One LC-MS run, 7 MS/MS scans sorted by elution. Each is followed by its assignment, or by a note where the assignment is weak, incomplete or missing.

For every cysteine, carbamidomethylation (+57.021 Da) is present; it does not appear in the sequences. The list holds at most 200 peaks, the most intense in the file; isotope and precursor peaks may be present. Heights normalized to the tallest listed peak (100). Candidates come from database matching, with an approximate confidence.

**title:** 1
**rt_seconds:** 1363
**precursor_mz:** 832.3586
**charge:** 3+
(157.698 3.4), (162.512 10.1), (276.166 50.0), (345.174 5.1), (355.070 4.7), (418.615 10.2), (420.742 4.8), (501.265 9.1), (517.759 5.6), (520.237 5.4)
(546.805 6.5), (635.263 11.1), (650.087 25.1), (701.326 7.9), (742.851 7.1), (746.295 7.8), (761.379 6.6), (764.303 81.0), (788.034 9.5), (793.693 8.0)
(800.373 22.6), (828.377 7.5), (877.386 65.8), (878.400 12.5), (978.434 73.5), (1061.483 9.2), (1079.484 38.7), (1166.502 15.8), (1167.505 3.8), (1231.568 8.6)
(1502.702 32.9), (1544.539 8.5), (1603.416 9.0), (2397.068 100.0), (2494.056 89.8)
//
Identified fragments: 276.166 y(2), 520.237 y(4), 635.263 y(5), 764.303 y(6), 877.386 y(7), 978.434 y(8), 1079.484 y(9), 1166.502 y(10), 345.174 b(3), 501.265 b(5), 746.295 y(6)-H2O, 1061.483 y(9)-H2O, 1231.568 b(12)-H3PO4, 1167.505 y(10) isotope
Plausible peptides:
1. KTDGVKESS[Phospho]ESTSTTIEDEDTR (outside chance)
2. KTDGVKES[Phospho]SESTSTTIEDEDTR (outside chance)
3. KTDGVKESSES[Phospho]TSTTIEDEDTR (outside chance)
4. KTDGVKESSEST[Phospho]STTIEDEDTR (outside chance)
Localization is not certain.
Protein: calcium/calmodulin-dependent protein kinase (LOC113038291, A0A6P6IUF3)

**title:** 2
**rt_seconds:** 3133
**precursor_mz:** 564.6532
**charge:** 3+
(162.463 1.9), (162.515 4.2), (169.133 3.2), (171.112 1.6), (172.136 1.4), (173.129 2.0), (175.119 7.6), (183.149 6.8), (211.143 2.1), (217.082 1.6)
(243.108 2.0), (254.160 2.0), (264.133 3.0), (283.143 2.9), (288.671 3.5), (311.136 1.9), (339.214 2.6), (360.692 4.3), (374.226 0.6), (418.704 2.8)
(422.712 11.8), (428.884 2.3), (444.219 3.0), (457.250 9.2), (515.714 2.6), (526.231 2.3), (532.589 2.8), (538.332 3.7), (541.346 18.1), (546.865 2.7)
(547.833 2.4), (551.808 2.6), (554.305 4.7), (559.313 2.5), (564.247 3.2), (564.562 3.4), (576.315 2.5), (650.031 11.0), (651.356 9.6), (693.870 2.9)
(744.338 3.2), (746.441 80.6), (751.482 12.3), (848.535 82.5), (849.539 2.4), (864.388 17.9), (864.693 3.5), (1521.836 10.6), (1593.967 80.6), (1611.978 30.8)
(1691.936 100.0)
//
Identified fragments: 175.119 y(1), 541.346 y(5), 751.482 y(7), 848.535 y(8), 1521.836 y(13), 171.112 b(2), 339.214 b(6)++, 422.712 b(7)++, 746.441 b(7)-H3PO4, 1691.936 precursor, 183.149 PL-CO internal, 211.143 PL internal, 254.160 PR internal, 849.539 y(8) isotope
Plausible peptides:
1. AVPRPRS[Phospho]PPLPAVVR (probable)
Mass error: -1.1 ppm | Matched intensity: 58% | Protein: MORC family CW-type zinc finger protein 2A-like (LOC113042909, A0A6P6JDV4) | Order not shown by the fragments: A1-V2, P3-R6, P9-L10, P11-V14

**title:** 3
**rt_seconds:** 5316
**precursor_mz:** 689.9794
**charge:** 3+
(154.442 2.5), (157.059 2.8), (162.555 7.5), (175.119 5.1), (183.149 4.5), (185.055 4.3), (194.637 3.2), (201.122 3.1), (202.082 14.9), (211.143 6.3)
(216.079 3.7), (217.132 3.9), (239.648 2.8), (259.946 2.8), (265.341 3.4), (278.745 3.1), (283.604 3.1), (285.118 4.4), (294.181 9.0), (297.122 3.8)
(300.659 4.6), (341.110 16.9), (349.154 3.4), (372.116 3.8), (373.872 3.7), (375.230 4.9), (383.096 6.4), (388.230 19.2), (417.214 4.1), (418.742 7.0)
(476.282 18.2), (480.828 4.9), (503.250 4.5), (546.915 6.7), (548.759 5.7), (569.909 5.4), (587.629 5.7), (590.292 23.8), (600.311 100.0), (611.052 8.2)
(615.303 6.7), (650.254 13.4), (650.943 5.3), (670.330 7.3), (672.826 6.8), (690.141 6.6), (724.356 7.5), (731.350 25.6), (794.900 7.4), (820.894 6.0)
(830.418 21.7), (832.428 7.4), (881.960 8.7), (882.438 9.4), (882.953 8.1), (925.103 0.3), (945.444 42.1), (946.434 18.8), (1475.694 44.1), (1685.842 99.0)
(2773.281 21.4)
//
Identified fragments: 175.119 y(1), 388.230 y(3), 503.250 y(4), 600.311 y(5), 300.659 y(5)++, 731.350 y(6), 830.418 y(7), 945.444 y(8), 672.826 y(12)++, 1475.694 y(13), 794.900 y(14)++, 1685.842 y(15), 202.082 b(2), 383.096 b(3), 185.055 b(2)-NH3, 285.118 b(3)-H3PO4, 183.149 PI-CO internal, 211.143 PI internal
Plausible peptides:
1. SNT[Phospho]PIMVDGKDVMPDVNR (secure)
Mass error: -0.1 ppm | Matched intensity: 58% | Order not shown by the fragments: S1-N2, V7-K10, V16-N17

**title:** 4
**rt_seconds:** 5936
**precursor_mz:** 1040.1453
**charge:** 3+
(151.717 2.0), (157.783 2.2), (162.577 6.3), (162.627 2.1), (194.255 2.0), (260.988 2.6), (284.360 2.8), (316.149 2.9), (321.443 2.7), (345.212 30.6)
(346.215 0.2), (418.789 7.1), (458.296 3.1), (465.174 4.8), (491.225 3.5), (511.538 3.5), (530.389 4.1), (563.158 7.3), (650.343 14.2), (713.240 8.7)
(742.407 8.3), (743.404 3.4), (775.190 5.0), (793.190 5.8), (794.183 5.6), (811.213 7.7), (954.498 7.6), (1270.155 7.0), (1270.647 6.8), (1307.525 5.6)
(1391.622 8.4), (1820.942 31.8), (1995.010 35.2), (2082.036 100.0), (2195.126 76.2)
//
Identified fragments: 345.212 y(3), 458.296 y(4), 1820.942 y(17), 954.498 y(18)++, 1995.010 y(19), 2082.036 y(20), 2195.126 y(21), 811.213 b(7), 713.240 b(7)-H3PO4, 794.183 b(7)-NH3, 346.215 y(3) isotope
Plausible peptides:
1. [Gln->pyro-Glu]-QNS[Phospho]STDDLLSSSPESQHGGTKDNVLLPTK (outside chance)
2. [Gln->pyro-Glu]-QNSS[Phospho]TDDLLSSSPESQHGGTKDNVLLPTK (outside chance)
3. [Gln->pyro-Glu]-QNSST[Phospho]DDLLSSSPESQHGGTKDNVLLPTK (outside chance)
Localization is not certain.
Protein: Tyrosine-protein phosphatase non-receptor type 23 (ptpn23a, A0A6P6R3D2)

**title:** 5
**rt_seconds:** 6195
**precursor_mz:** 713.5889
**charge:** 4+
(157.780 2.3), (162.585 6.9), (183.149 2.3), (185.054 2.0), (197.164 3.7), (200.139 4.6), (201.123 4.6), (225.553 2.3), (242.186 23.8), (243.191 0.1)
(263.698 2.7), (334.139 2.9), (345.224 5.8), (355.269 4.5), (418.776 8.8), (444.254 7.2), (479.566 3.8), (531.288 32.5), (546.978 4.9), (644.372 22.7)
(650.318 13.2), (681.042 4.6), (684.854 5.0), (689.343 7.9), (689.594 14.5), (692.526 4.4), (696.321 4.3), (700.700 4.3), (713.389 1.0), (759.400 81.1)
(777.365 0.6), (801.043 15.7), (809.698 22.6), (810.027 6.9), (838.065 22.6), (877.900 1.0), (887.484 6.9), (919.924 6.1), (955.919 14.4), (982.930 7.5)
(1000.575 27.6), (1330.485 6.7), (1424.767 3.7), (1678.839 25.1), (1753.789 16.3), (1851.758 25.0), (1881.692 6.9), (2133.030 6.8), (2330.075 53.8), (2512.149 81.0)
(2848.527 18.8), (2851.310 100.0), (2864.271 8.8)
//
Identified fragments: 345.224 y(3), 531.288 y(5), 644.372 y(6), 759.400 y(7), 887.484 y(8), 444.254 y(8)++, 1000.575 y(9), 1678.839 y(15), 919.924 y(16)++, 2330.075 y(20), 777.365 y(20)+++, 242.186 b(2), 355.269 b(3), 1851.758 b(15), 982.930 b(16)++, 2512.149 y(22)-H3PO4, 1753.789 b(15)-H3PO4, 243.191 b(2) isotope
Plausible peptides:
1. LKIS[Phospho]PEQHCDFTAEDLKDLGEIGR (probable)
Mass error: +0.2 ppm | Matched intensity: 55% | Protein: mitogen-activated protein kinase kinase (map2k4b, A0A6P6QIH1) | Order not shown by the fragments: L1-K2, P5-H8, D10-D15, G20-E21, I22-R24

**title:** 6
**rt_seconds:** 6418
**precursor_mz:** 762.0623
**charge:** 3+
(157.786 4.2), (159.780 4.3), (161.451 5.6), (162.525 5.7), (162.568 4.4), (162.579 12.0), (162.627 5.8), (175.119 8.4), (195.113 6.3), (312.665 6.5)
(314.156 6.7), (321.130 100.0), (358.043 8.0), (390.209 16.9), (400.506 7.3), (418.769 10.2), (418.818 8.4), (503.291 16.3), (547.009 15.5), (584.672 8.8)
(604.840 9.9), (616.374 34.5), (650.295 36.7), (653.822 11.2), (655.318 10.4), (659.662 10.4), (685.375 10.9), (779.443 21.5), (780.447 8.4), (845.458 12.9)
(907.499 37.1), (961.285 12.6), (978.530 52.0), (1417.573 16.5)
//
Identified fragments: 175.119 y(1), 390.209 y(3), 503.291 y(4), 616.374 y(5), 779.443 y(6), 907.499 y(7), 978.530 y(8), 653.822 b(13)++, 604.840 b(13)-H3PO4++, 780.447 y(6) isotope
Plausible peptides:
1. KVTITGS[Phospho]PAATQAAQYLISQR (uncertain)
2. KVTITGSPAAT[Phospho]QAAQYLISQR (outside chance)
3. KVTIT[Phospho]GSPAATQAAQYLISQR (outside chance)
4. KVT[Phospho]ITGSPAATQAAQYLISQR (outside chance)
Localization is not certain.

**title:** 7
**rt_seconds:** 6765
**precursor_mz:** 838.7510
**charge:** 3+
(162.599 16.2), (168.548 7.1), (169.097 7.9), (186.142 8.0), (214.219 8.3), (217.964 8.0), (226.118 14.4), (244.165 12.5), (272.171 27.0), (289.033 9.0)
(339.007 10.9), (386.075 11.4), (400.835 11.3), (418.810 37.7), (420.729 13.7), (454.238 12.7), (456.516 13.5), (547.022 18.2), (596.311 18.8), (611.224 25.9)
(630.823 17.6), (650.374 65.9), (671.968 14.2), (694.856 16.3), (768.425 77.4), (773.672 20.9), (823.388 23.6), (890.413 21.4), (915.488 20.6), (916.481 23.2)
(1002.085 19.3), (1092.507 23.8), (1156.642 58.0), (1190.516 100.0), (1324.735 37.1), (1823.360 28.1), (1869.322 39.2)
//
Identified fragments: 244.165 y(2), 768.425 y(7), 915.488 y(8), 1156.642 y(11), 1324.735 y(13), 890.413 b(8), 1190.516 b(11), 596.311 b(6)-H3PO4, 454.238 b(9)-H3PO4++, 630.823 b(13)-H3PO4++, 694.856 b(15)-H3PO4++, 169.097 PA internal, 226.118 QP internal
Plausible peptides:
1. RELAGS[Phospho]PVDGQPAGALFPQGLEPK (probable)
Mass error: -0.2 ppm | Matched intensity: 46% | Order not shown by the fragments: R1-V8, D9-Q11, P12-A13, G14-L16, P18-E22, P23-K24

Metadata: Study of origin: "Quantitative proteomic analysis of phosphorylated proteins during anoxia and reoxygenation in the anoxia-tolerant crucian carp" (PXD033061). Species of origin: Carassius carassius. Protease: trypsin. The instrument in this experiment was Q Exactive.